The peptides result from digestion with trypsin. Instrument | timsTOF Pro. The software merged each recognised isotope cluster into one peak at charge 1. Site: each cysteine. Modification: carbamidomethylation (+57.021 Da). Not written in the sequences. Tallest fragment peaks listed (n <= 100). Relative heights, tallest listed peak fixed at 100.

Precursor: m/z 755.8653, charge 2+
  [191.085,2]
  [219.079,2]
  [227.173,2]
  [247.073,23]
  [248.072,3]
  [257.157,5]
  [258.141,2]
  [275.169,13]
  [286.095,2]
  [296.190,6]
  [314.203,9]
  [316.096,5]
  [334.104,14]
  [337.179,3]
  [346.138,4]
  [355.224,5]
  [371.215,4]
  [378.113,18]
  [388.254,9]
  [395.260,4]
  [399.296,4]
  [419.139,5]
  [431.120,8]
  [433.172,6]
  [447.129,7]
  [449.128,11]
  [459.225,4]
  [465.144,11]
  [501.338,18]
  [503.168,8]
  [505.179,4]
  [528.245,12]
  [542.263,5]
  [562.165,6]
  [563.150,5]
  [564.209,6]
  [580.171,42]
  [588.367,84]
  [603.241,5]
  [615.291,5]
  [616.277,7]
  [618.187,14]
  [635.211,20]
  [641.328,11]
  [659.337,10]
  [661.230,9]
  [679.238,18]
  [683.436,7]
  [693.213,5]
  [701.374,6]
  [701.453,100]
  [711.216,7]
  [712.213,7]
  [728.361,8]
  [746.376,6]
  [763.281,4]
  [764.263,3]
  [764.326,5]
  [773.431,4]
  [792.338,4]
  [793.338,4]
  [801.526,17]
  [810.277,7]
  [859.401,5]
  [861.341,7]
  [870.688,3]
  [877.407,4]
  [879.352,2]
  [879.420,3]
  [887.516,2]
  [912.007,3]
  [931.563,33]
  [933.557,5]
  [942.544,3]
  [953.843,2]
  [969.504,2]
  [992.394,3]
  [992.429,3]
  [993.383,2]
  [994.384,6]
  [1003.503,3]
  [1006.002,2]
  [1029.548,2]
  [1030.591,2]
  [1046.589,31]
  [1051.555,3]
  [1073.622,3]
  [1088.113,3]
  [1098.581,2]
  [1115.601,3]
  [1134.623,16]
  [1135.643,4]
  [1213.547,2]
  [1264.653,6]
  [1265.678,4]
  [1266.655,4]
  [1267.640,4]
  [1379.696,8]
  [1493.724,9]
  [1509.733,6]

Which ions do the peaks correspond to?
  219.079 a2
  227.173 internal LI
  247.073 b2
  257.157 y2-H2O
  258.141 y2-NH3
  275.169 y2
  316.096 internal DMS-H2O
  334.104 internal DMS
  346.138 internal N(+0.98)MV
  378.113 b3
  388.254 y3
  433.172 internal SN(+0.98)MV
  447.129 b4-H2O
  449.128 internal DMSN(+0.98)
  459.225 internal N(+0.98)MVL
  465.144 b4
  501.338 y4
  562.165 b5-H2O
  563.150 b5-NH3
  580.171 b5
  588.367 y5
  683.436 y6-H2O
  701.453 y6
  711.216 b6
  810.277 b7
  931.563 y8
  992.394 b9-H2O
  993.383 b9-NH3
  1029.548 y9-NH3
  1046.589 y9
  1115.601 y10-H2O
  1264.653 y11
  1379.696 y12

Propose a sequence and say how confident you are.
MDMSN(+0.98)MVLSLIQK (prob. 99%)

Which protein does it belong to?
A-kinase anchor protein 4 (Akap4, Q60662), residues 625 to 637 (shared; other genes: 1).

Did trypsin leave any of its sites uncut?
No missed cleavages.

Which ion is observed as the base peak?
Ion y6 is the peak at m/z 701.453: the last 6 residues (LSLIQK), charge 1+.

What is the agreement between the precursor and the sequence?
m/z calculated: 755.8693. Resulting error: -5.3 ppm.